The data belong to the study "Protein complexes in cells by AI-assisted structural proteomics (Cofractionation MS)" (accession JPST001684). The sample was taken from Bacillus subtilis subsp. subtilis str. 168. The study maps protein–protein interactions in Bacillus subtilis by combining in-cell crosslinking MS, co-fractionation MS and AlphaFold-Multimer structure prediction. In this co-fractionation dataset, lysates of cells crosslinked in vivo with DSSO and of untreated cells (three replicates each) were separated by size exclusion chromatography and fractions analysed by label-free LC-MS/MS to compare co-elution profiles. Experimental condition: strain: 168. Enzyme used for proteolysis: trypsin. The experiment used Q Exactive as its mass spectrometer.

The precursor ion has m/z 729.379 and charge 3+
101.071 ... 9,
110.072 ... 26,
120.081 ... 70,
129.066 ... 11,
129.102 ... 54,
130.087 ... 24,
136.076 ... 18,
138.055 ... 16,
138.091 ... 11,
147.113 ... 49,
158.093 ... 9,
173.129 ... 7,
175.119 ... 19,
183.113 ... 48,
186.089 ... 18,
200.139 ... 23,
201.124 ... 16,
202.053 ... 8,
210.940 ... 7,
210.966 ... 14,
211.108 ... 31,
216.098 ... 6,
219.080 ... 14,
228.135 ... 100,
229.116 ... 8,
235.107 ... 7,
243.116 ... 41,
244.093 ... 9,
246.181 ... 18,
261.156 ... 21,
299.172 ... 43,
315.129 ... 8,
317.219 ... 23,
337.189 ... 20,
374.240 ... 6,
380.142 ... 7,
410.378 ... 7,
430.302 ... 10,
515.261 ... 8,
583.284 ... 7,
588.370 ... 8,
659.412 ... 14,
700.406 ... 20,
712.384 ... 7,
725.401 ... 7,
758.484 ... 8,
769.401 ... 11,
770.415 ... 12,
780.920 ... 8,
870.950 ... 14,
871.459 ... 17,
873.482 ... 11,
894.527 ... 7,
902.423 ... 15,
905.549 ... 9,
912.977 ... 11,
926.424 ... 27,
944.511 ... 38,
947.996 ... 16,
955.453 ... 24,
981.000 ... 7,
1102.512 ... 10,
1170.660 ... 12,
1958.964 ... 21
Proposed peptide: LNAM[+15.9949]YQAAHHQFVASALAVK (prob. 0.99)
Modified residues: oxidation on M4
Explained intensity: 51%
Bonds covered: 12 of 19
From protein: Aryl-phospho-beta-D-glucosidase BglH (bglH, P40740)
Location: 198-217
Observed mass: 2185.115 Da
Residues whose order the peaks leave open: L1-N2, M4-Q6, A7-H9, H10-Q11, S15-A16
Annotated peaks: b2 = 228.135; imm F = 120.081; y1-H2O = 129.102; y1 = 147.113; b3 = 299.172; b2-NH3 = 211.108; imm H = 110.072; y1-NH3 = 130.087; y3 = 317.219; a2 = 200.139; imm Y = 136.076; y2 = 246.181; int. NA = 186.089; int. AM[+15.9949] = 219.080; y7 = 659.412; y11 = 1170.660; y4 = 430.302; y9 = 905.549; imm Q = 101.071; int. NA-CO = 158.093; y8 = 758.484; y6 = 588.370; y15-NH3^2 = 780.920; y14^2 = 725.401